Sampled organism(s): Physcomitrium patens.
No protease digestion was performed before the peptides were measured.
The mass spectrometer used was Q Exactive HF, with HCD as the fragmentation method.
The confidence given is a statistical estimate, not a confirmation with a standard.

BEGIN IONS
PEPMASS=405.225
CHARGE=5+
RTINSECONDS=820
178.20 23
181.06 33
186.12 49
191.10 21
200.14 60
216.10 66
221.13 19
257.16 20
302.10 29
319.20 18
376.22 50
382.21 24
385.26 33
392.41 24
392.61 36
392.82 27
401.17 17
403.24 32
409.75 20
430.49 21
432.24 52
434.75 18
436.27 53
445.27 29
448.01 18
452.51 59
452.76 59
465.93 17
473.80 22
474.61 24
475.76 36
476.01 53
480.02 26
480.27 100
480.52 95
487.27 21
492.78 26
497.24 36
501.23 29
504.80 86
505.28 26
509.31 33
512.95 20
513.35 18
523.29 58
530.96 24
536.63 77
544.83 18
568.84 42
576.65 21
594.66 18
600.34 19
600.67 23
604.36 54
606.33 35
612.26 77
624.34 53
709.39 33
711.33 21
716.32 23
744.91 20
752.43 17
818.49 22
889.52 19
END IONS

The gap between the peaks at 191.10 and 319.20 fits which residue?
The spacing of 128.10 matches lysine (K), whose residue mass is 128.09.

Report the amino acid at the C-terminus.
T, that is, threonine.

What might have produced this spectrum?
SQAKADDVAKGAKKTFGKAT (high)

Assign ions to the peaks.
191.10 = y2, 319.20 = y3, 376.22 = y4, 523.29 = y5, 624.34 = y6, 752.43 = y7, 504.80 = y10^2+, 568.84 = y11^2+, 604.36 = y12^2+, 403.24 = y12^3+, 436.27 = y13^3+, 474.61 = y14^3+, 512.95 = y15^3+, 536.63 = y16^3+, 216.10 = b2, 716.32 = b7, 505.28 = y5-H2O, 606.33 = y6-H2O, 257.16 = int(AKG), 302.10 = int(ADD), 385.26 = int(KGAK), 401.17 = int(ADDV)

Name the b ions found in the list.
b2 and b7.